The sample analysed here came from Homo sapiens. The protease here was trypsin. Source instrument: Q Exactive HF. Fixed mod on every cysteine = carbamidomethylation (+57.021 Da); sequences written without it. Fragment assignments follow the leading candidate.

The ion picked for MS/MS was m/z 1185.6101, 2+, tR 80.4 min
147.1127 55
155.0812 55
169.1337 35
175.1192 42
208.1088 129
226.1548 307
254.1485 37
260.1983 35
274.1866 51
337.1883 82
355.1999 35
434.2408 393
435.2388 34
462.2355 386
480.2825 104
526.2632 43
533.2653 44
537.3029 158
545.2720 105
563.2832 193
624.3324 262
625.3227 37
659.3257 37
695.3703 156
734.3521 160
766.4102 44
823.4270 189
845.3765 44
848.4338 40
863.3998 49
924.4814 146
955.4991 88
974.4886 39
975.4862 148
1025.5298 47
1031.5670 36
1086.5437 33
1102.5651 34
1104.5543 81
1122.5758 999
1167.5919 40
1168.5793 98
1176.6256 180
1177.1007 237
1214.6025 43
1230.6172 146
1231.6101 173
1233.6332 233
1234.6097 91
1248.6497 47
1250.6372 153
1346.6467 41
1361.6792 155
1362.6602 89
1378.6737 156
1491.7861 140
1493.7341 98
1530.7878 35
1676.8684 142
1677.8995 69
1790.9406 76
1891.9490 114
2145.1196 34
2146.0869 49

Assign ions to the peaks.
{"147.1127": "y1", "155.0812": "int PG", "208.1088": "b2-H2O", "254.1485": "int GPV", "260.1983": "y2", "355.1999": "int GPVT", "462.2355": "b5-NH3", "480.2825": "y4", "537.3029": "y5", "563.2832": "b6-NH3", "624.3324": "y6", "695.3703": "y7", "734.3521": "b8-NH3", "766.4102": "y8", "823.4270": "y9", "924.4814": "y10", "974.4886": "b10-H2O", "975.4862": "b10-NH3", "1025.5298": "y11", "1102.5651": "b11-H2O", "1104.5543": "y12-H2O", "1122.5758": "y12", "1177.1007": "precursor-NH3++", "1230.6172": "b12-H2O", "1231.6101": "b12-NH3", "1233.6332": "y13-NH3", "1248.6497": "b12", "1250.6372": "y13", "1361.6792": "y14-NH3", "1378.6737": "y14", "1491.7861": "y15", "1676.8684": "y17", "1891.9490": "y19", "2145.1196": "y22"}

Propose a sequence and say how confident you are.
QPGPVTNGQLQQPTTGAASGGYIK
Probability: 0.99